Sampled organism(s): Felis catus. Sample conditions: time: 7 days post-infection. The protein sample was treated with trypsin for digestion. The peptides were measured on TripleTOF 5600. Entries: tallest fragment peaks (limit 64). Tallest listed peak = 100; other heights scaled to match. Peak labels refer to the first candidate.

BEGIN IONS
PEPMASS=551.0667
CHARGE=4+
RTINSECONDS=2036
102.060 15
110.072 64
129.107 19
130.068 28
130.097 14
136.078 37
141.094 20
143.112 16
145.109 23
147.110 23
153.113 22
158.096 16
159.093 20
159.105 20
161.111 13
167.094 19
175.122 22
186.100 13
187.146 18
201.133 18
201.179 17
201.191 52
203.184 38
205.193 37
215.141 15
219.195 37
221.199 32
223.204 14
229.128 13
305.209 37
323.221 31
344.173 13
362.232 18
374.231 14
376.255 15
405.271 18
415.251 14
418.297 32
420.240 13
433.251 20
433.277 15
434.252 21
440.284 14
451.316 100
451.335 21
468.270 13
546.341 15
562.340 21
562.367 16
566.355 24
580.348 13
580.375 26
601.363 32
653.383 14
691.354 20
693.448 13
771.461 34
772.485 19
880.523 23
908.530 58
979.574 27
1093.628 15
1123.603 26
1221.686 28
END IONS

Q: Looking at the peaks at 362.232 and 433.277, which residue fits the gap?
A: Difference 71.045, in line with alanine (A) (residue mass 71.037).

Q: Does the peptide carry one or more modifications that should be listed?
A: Yes, it carries an iTRAQ 8-plex tag on the N-terminus and an iTRAQ 8-plex tag on K15.

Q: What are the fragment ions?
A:
451.316  y1
110.072  immonium H
908.530  b7
771.461  b6
601.363  b4
1221.686  b10
979.574  b8
562.340  y2-H2O
159.093  immonium W
405.271  a2
362.232  b1
433.277  b2
693.448  y3

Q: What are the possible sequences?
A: (+304.21)-GAPALGHALEWTLEK(+304.21)
Match confidence: 99%

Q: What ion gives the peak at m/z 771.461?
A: m/z 771.461 is b6: the first 6 residues (GAPALG), charge 1+.